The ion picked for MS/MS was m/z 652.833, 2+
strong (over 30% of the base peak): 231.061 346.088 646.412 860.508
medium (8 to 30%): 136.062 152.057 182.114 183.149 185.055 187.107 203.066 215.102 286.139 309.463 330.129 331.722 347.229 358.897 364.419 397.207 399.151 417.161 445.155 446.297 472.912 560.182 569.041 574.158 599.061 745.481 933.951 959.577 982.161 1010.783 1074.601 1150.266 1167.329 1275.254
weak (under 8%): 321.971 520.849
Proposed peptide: DDDVDVTVVTVK
Match confidence: near certain
Not ruled out: none
Mods: none
Formula: C55H93N13O23
Intensity explained: 66%
Bonds covered: 7 of 11
From protein: Protein disulfide-isomerase (PDI, O48949)
Location: 46-57
Organism: Chlamydomonas reinhardtii
Residues whose order the peaks leave open: T7-V8, T10-K12
Peak identities: 187.107 internal DV-28, 203.066 a2, 215.102 internal DV, 231.061 b2, 330.129 internal DDV, 346.088 b3, 347.229 y3, 417.161 a4, 445.155 b4, 446.297 y4, 560.182 b5, 646.412 y6, 745.481 y7, 860.508 y8, 959.577 y9, 1074.601 y10

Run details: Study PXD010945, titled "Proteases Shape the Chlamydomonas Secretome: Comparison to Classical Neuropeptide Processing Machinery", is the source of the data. Sample from Chlamydomonas reinhardtii. Sample details: material: soluble secretome of mating gametes; extract: SDS-PAGE gel slice, tryptic digest. Cleavage enzyme: trypsin. MS used: Orbitrap Fusion.